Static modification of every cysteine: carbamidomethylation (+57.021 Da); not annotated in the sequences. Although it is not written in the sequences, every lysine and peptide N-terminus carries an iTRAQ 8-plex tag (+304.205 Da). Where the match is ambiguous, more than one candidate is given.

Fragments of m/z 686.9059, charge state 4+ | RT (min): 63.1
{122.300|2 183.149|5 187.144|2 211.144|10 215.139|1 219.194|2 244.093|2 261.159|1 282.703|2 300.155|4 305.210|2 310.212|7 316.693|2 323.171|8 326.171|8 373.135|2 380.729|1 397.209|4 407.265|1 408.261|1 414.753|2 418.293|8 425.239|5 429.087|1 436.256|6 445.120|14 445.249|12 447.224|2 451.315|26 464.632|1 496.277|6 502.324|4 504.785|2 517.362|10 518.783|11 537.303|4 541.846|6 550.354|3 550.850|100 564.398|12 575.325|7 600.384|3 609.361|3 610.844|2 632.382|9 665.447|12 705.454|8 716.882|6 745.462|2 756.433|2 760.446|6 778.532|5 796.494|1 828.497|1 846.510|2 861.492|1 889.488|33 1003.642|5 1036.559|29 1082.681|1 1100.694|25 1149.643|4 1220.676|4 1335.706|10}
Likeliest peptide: LVDQEFLADPLVPPQLTIK [near certain]
Formula: C114[13C]14H210N28[15N]2O35 | Calculated monoisotopic mass: 2743.5985 Da | Explained intensity: 82% | Cleavages seen: 16 of 18 | Source protein: NADH-ubiquinone oxidoreductase 75 kDa subunit, mitochondrial (Ndufs1, Q66HF1) | Residues: 674-692 | Observed mass: 2743.594 Da | Order not fixed by the main ion series: P10-L11, P14-Q15
Peak identities: 550.850: y(7)++; 889.488: b(5); 1036.559: b(6); 451.315: y(1); 1100.694: y(7); 564.398: y(2); 665.447: y(3); 1335.706: b(9); 517.362: b(2); 211.144: int PL; 632.382: b(3); 705.454: y(10)++; 323.171: int PPQ; 326.171: int DPL; 418.293: b(1); 310.212: int PLV; 760.446: b(4); 436.256: int PPQL; 541.846: y(7)-H2O++; 778.532: y(4); 425.239: int DPLV; 183.149: int PL-CO; 1003.642: y(6); 502.324: y(6)++; 1149.643: b(7); 300.155: int LAD; 537.303: int PPQLT; 397.209: int LADP; 1220.676: b(8); 600.384: y(8)++; 447.224: int FLAD; 187.144: int LT-CO; 282.703: y(2)++; 373.135: int DQE; 305.210: intact tag; 846.510: y(13)-NH3++; 244.093: int DQ; 215.139: int LT; 261.159: int FL; 1082.681: y(7)-H2O; 407.265: int PLVP; 861.492: a(5)

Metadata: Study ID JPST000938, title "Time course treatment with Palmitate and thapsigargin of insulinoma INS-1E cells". The sample analysed here came from Rattus rattus. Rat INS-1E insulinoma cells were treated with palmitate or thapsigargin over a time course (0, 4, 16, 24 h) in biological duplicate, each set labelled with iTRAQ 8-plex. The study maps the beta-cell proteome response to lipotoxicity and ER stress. Recorded for this sample: material: INS-1E insulinoma cells; strain: INS-1E. Enzymatic digestion was performed using trypsin. The measurements used LTQ Orbitrap Velos as the mass spectrometer and HCD for fragmentation.